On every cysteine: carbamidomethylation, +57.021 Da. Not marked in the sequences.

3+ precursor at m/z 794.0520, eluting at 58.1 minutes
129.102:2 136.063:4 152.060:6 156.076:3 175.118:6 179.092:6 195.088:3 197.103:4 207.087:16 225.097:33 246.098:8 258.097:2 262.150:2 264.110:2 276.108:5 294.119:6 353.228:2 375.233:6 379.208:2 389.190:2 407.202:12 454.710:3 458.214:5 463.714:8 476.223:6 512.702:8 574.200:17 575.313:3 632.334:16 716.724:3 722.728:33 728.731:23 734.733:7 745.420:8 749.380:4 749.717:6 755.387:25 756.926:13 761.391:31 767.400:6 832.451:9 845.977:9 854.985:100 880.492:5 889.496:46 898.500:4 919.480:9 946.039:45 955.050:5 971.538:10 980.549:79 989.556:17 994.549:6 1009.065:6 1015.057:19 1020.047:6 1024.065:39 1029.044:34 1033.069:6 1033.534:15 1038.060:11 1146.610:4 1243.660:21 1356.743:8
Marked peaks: 175.118 (y1), 262.150 (y2), 375.233 (y3), 575.313 (y5), 632.334 (y6), 745.420 (y7), 832.451 (y8), 919.480 (y9), 1146.610 (y11), 1243.660 (y12), 1356.743 (y13), 756.926 (y14++), 854.985 (y16++), 225.097 (b2), 512.702 (b8++), 845.977 (y16-H2O++), 889.496 (y17-H3PO4++), 946.039 (y18-H3PO4++), 207.087 (b2-H2O), 294.119 (b3-H3PO4), 407.202 (b4-H3PO4), 574.200 (b5-H3PO4), 463.714 (b8-H3PO4++), 197.103 (a2), 761.391 (parent-H3PO4+++), 353.228 (PVR internal)
Proposed sequence: HSS(+79.97)IS(+79.97)PVRLPLNSSLGAELSR
Posterior probability: 0.65
Could also be: HS(+79.97)SIS(+79.97)PVRLPLNSSLGAELSR, 0.30
The fragments leave the site open.
Taxon: Homo sapiens | Neutral mass: 2379.134 Da

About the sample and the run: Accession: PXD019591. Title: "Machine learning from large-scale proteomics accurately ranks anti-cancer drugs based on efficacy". The sample material stems from Homo sapiens. Sample conditions: material: cancer cell line. The peptides result from digestion with trypsin. Acquired on Q Exactive Plus.